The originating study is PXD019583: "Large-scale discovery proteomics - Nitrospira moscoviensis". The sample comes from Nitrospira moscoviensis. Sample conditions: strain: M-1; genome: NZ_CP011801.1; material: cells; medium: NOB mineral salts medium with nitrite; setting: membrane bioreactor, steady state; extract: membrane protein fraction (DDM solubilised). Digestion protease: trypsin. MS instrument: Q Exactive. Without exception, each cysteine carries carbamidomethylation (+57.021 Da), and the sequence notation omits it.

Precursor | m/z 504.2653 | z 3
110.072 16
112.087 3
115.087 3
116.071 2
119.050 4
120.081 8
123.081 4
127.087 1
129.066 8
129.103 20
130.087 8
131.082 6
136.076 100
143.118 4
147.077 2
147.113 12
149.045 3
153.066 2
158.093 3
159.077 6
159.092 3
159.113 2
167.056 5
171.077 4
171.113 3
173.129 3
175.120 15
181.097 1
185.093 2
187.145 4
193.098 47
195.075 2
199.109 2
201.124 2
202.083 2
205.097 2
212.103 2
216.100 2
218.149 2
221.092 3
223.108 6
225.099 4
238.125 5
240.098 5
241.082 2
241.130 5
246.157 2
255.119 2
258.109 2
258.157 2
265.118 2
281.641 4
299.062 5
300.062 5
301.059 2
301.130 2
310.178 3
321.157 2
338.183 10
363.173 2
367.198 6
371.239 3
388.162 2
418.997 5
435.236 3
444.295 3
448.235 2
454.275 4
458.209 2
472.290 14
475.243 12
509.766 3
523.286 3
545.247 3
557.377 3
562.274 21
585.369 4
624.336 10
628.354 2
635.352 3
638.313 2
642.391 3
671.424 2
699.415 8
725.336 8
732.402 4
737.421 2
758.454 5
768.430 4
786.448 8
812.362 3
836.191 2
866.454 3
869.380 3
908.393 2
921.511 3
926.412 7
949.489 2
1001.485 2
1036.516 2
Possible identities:
  TRLTIGGSYSHYR | 0.99
Calculated mass: 1509.7688 Da; Bond coverage: 11 of 12; Organism: Nitrospira moscoviensis; Precursor neutral mass: 1509.774 Da; Residues whose order the peaks leave open: T1-R2
Identified fragments: 175.120 is y1, 338.183 is y2, 475.243 is y3, 238.125 is y3(2+), 562.274 is y4, 281.641 is y4(2+), 725.336 is y5, 363.173 is y5(2+), 812.362 is y6, 869.380 is y7, 926.412 is y8, 258.157 is b2, 371.239 is b3, 472.290 is b4, 585.369 is b5, 642.391 is b6, 699.415 is b7, 786.448 is b8, 158.093 is y1-NH3, 321.157 is y2-NH3, 458.209 is y3-NH3, 545.247 is y4-NH3, 908.393 is y8-H2O, 241.130 is b2-NH3, 454.275 is b4-H2O, 768.430 is b8-H2O, 509.766 is b10-H2O(2+), 444.295 is a4, 557.377 is a5, 671.424 is a7, 758.454 is a8, 143.118 is internal IG-CO, 171.113 is internal IG, 202.083 is internal GGS, 225.099 is internal SH, 301.130 is internal HY, 388.162 is internal YSH, 110.072 is imm H, 112.087 is imm R-NH3, 136.076 is imm Y